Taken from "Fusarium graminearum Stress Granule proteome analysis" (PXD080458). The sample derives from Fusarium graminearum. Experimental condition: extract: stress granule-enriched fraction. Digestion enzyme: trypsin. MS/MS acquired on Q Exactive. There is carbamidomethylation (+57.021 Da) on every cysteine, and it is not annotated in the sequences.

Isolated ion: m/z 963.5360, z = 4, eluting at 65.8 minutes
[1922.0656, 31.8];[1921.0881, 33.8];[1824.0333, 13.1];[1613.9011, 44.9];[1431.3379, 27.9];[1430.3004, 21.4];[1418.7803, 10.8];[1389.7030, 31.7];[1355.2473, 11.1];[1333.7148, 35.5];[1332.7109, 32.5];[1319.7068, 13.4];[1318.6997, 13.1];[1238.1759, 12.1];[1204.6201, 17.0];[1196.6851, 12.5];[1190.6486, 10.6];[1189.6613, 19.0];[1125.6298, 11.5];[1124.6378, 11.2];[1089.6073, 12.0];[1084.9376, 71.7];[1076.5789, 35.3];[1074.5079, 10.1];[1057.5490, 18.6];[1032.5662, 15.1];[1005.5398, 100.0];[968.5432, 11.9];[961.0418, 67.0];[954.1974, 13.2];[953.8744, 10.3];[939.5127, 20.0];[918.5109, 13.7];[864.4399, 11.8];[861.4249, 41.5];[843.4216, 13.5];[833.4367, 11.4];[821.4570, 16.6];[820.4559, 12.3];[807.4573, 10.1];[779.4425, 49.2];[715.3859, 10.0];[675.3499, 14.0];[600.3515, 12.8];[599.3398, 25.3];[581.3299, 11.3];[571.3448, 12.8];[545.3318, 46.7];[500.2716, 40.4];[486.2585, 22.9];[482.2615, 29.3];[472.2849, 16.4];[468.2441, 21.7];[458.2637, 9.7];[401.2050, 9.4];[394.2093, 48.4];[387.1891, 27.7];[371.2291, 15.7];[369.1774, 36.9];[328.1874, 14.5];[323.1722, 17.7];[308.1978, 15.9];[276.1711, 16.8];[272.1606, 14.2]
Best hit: VEVSALPPQAPPSWPVFKPPLPVVELAPEPHPLTSK
Certainty: 0.90
Mods: none | Chemical formula: C184H284N42O48 | Calculated mass: 3850.1073 Da | Protein match: Prolyl 4-hydroxylase alpha subunit Fe(2+) 2OG dioxygenase domain-containing protein (FUG_LOCUS55320, A0A2H3GF40) | Protein positions: 14-49 | Precursor neutral mass: 3850.115 Da | Residues the ladder does not order: V1-V3, S4-A5, P7-A10, P12-W14, P15-K18, P20-L21, P22-V24, P28-E29, P30-H31, P32-K36
Interpreted peaks: internal SAL 272.1606; internal FK 276.1711; internal LPP 308.1978; internal PPQ 323.1722; b3 328.1874; internal VSAL 371.2291; internal EVSA 387.1891; internal PPQA 394.2093; a5 458.2637; b5-H2O 468.2441; b5 486.2585; y5 545.3318; a6 571.3448; b6-H2O 581.3299; b6 599.3398; y7 779.4425; y15^2+ 807.4573; y26^3+ 953.8744; y18^2+ 961.0418; y9 1005.5398; y10 1076.5789; y30^3+ 1084.9376; b11 1089.6073; y11 1189.6613; y22^2+ 1196.6851; y12 1318.6997; y12 isotope 1319.7068; y26^2+ 1430.3004; y15 1613.9011; y17 1824.0333; y18 1921.0881